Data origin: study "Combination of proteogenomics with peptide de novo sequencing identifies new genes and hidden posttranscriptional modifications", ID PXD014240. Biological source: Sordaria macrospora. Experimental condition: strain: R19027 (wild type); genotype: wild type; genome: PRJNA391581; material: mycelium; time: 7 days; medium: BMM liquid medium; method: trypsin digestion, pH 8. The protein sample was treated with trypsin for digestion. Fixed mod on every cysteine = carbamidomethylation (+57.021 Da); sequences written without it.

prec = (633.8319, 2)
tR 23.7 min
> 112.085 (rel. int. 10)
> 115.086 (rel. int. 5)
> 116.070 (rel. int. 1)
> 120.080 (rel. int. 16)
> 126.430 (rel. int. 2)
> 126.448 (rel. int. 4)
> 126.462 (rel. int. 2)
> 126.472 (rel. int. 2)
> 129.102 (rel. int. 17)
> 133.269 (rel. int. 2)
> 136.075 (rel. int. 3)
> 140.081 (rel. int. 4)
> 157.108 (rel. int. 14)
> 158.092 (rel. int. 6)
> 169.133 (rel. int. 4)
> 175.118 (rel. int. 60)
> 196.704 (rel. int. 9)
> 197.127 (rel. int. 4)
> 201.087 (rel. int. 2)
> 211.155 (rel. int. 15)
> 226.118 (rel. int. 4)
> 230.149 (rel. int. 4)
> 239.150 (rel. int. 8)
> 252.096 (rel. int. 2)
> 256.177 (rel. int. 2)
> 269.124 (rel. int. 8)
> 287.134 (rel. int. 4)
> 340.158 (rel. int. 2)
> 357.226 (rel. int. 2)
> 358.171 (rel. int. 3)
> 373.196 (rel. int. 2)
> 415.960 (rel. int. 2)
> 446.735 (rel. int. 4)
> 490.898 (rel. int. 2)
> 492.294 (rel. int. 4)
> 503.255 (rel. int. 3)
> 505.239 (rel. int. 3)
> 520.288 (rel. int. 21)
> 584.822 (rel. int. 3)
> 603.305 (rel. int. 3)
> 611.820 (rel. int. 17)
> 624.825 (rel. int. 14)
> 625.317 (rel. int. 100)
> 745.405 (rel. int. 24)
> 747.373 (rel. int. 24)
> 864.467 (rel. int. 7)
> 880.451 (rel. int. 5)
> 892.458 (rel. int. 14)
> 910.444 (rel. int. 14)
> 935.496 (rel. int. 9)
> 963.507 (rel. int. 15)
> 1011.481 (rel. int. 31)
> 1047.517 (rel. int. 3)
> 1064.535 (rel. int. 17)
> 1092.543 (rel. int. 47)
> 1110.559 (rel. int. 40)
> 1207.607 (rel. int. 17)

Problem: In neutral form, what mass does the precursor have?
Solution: The m/z less the proton mass (1.00728), all multiplied by 2, is 1265.649 Da.

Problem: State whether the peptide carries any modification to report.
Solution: No, none.

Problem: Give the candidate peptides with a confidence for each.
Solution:
1. RVTYPQFAER	0.99

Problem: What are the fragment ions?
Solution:
175.12: y1
747.37: y6
910.44: y7
1011.48: y8
1110.56: y9
256.18: b2
357.23: b3
520.29: b4
745.41: b6
373.20: b6 2+
892.46: b7
446.74: b7 2+
963.51: b8
1092.54: b9
157.11: y1-H2O
158.09: y1-NH3
287.13: y2-NH3
358.17: y3-NH3
505.24: y4-NH3
239.15: b2-NH3
503.26: b4-NH3
492.29: a4
864.47: a7
624.83: prec-H2O 2+
625.32: prec-NH3 2+
201.09: int. AE
226.12: int. PQ
120.08: imm(F)
136.08: imm(Y)

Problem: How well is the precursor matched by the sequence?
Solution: Theoretical m/z 633.8331; mass error -1.9 ppm.